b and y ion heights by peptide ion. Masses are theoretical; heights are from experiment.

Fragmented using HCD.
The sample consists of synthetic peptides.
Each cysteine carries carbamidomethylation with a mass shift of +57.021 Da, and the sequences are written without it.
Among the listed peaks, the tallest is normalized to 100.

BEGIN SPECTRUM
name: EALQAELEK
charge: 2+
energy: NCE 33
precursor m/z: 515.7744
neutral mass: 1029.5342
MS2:
147.113 42 = y1;
201.087 41 = b2;
276.155 20 = y2;
314.171 12 = b3;
389.239 31 = y3;
415.735 8 = y7²⁺;
442.230 7 = b4;
518.282 19 = y4;
589.319 100 = y5;
717.378 50 = y6;
830.462 32 = y7;
901.499 6 = y8
END SPECTRUM

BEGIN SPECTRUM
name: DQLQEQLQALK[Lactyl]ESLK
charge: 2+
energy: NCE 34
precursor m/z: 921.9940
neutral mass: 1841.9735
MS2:
147.113 13 = y1;
244.093 100 = b2;
260.197 6 = y2;
347.229 19 = y3;
357.177 26 = b3;
476.271 15 = y4;
485.235 5 = b4;
614.278 6 = b5;
676.388 29 = y5;
742.337 3 = b6;
789.472 15 = y6;
855.421 3 = b7;
860.509 31 = y7;
988.567 27 = y8;
1101.651 19 = y9;
1229.710 15 = y10;
1358.753 27 = y11;
1486.811 8 = y12;
1599.895 4 = y13
END SPECTRUM

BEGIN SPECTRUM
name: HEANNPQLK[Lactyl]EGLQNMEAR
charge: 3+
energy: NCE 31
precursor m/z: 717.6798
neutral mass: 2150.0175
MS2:
175.119 62 = y1;
246.156 4 = y2;
267.109 4 = b2;
332.146 3 = b6²⁺;
338.146 1 = b3;
375.199 4 = y3;
452.189 1 = b4;
452.717 1 = b8²⁺;
506.239 5 = y4;
524.248 1 = y9²⁺;
566.232 15 = b5;
617.297 6 = b10²⁺;
620.282 6 = y5;
624.306 3 = y10²⁺;
663.284 3 = b6;
748.341 6 = y6;
791.343 8 = b7;
861.425 4 = y7;
904.427 4 = b8;
918.446 7 = y8;
1007.487 100 = y17²⁺;
1047.489 7 = y9;
1233.586 33 = b10;
1247.605 1 = y10;
1290.607 1 = b11;
1360.689 2 = y11;
1403.691 2 = b12
END SPECTRUM

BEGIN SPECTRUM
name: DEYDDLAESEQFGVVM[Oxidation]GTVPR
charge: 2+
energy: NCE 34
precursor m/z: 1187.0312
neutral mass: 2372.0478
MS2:
175.119 40 = y1;
245.077 68 = b2;
272.172 100 = y2;
371.240 25 = y3;
408.140 29 = b3;
472.288 8 = y4;
523.167 23 = b4;
529.309 50 = y5;
638.194 29 = b5;
676.345 35 = y6;
751.278 17 = b6;
775.413 35 = y7;
822.315 19 = b7;
874.482 11 = y8;
931.503 67 = y9;
951.358 8 = b8;
1078.571 43 = y10;
1206.630 24 = y11;
1335.673 23 = y12;
1422.705 36 = y13;
1551.747 28 = y14;
1622.784 27 = y15;
1735.868 8 = y16
END SPECTRUM